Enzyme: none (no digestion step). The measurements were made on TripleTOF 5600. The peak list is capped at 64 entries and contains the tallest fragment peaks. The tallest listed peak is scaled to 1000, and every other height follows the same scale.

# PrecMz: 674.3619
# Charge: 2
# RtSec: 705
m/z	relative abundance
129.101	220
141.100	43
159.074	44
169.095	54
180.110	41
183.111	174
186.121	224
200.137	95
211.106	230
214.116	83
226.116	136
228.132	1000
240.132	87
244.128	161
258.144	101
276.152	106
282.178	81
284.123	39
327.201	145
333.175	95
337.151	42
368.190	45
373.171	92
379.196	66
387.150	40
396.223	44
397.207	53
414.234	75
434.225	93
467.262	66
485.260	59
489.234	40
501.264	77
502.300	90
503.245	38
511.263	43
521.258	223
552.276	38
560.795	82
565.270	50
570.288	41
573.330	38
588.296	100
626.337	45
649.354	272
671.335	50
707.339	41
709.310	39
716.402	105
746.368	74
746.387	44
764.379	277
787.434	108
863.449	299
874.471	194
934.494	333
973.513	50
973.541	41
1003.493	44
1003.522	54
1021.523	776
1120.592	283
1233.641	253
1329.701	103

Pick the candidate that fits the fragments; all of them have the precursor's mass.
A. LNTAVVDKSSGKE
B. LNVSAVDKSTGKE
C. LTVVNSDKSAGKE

The peptide is LNVSAVDKSTGKE (B). Tally of matched b and y ions: 5 for A, 16 for B and 2 for C.

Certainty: firm
Annotated peaks:
- internal SA, 159.07
- internal GK, 186.12
- a2, 200.14
- b2-NH3, 211.11
- internal NV, 214.12
- b2, 228.13
- internal DK, 244.13
- y2-H2O, 258.14
- y2, 276.15
- b3, 327.20
- y3, 333.18
- internal SAVD, 373.17
- b4-H2O, 396.22
- b4-NH3, 397.21
- b4, 414.23
- y4, 434.23
- b5-H2O, 467.26
- b5, 485.26
- y5-H2O, 503.25
- y10^2+, 511.26
- y5, 521.26
- y11-NH3^2+, 552.28
- y11^2+, 560.80
- y6, 649.35
- y7-H2O, 746.37
- y7, 764.38
- y8, 863.45
- y9, 934.49
- y10-H2O, 1003.49
- y10, 1021.52
- y11, 1120.59